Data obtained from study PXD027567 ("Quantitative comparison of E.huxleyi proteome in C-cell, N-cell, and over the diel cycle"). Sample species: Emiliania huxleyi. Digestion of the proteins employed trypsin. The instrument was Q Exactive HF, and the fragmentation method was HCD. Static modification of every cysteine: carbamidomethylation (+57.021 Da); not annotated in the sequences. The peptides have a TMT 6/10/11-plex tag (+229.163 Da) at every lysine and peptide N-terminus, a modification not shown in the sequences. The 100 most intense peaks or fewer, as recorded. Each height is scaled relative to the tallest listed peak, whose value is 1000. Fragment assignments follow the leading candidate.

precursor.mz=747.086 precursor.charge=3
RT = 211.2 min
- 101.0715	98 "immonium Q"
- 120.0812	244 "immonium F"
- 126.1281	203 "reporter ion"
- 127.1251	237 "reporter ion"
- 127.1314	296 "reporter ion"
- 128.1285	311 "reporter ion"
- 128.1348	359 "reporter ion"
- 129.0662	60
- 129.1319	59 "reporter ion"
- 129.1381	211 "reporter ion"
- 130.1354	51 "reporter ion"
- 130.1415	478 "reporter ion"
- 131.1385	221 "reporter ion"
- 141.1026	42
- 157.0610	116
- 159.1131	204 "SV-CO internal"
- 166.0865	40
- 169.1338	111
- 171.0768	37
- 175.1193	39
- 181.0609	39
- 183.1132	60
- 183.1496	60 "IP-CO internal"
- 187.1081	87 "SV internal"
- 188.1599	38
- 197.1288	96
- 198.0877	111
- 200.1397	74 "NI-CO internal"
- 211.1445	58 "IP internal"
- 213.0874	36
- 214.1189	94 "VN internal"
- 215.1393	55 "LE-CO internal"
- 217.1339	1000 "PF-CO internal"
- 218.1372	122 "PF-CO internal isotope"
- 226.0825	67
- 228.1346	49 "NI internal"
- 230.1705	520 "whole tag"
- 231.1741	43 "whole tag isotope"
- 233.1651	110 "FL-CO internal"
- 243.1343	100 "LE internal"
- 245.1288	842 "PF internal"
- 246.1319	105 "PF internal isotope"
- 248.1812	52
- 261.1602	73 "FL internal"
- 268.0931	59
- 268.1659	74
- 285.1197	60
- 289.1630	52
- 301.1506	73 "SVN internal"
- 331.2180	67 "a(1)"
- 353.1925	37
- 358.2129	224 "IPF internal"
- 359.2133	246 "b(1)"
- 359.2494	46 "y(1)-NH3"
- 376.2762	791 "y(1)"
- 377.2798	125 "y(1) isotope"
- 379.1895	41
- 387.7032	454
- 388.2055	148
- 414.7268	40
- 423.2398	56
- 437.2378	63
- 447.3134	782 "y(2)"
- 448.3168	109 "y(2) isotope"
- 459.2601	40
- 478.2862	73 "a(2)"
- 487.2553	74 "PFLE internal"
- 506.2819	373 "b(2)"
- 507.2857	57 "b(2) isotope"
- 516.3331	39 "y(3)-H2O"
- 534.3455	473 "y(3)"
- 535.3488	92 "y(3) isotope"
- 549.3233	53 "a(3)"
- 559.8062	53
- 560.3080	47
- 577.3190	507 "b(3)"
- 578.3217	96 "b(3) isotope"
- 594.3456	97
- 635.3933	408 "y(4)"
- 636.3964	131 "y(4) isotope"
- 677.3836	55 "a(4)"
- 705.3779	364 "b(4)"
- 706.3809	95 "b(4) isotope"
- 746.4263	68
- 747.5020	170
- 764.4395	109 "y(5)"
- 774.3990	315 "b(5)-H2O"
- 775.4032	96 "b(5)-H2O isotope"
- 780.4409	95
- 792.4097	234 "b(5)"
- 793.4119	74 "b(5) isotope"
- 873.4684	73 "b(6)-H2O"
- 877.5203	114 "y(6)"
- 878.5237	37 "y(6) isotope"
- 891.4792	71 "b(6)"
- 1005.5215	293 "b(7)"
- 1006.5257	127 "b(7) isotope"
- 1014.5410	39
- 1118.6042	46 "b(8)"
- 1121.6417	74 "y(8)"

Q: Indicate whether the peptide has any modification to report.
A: None.

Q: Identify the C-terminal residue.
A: K, that is, lysine.

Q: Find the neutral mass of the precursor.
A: The calculation (m/z − 1.00728) × 3 returns 2238.236 Da.

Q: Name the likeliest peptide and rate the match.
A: EFAQSVNIPFLETSAK (confident)

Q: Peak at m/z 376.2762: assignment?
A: m/z 376.2762 corresponds to y(1), i.e. the last residue (K), charge 1+.

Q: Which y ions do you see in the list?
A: y1, y2, y3, y4, y5, y6 and y8.

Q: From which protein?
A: Rab family GTPase (Rab1a-1, R1B3E1), residues 139 to 154; number of other genes with the same peptide: 1.

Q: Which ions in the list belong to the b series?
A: b1, b2, b3, b4, b5, b6, b7 and b8.